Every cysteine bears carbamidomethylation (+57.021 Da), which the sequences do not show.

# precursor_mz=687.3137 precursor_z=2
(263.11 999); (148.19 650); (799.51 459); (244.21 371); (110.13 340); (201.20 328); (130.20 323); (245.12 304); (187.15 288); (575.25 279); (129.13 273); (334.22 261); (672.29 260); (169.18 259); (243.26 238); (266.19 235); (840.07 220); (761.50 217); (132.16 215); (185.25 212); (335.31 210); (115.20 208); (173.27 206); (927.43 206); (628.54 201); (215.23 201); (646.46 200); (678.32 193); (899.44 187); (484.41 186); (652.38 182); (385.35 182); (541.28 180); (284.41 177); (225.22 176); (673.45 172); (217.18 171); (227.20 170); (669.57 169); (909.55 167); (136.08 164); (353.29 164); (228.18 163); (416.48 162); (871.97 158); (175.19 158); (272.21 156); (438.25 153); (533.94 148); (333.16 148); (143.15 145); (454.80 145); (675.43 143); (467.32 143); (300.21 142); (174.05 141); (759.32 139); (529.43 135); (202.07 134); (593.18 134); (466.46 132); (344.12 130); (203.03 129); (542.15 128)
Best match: LENW(diox)PPASIADE
Match probability: 0.85
Modified residues: dioxidation on W4 | Calculated monoisotopic mass: 1372.6147 Da | Bonds covered: 7 of 11
Fragment annotation: y1 at 148.19 | a2 at 215.23 | b2-H2O at 225.22 | b2 at 243.26 | y2 at 263.11 | y3 at 334.22 | b4 at 575.25 | b5 at 672.29 | precursor-H2O++ at 678.32 | y8 at 799.51 | b8 at 927.43

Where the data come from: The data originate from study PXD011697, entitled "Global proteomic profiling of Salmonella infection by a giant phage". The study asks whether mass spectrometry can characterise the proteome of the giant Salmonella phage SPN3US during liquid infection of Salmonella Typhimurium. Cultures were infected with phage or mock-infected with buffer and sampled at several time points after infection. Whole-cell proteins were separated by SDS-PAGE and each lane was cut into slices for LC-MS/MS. Conditions of this sample: organism: Salmonella enterica serovar Typhimurium; material: cells; medium: M9CA medium with glucose. Digestion enzyme: trypsin. MS instrument: Orbitrap Fusion Lumos. Fragments were measured at unit resolution, so match them within 0.5 m/z.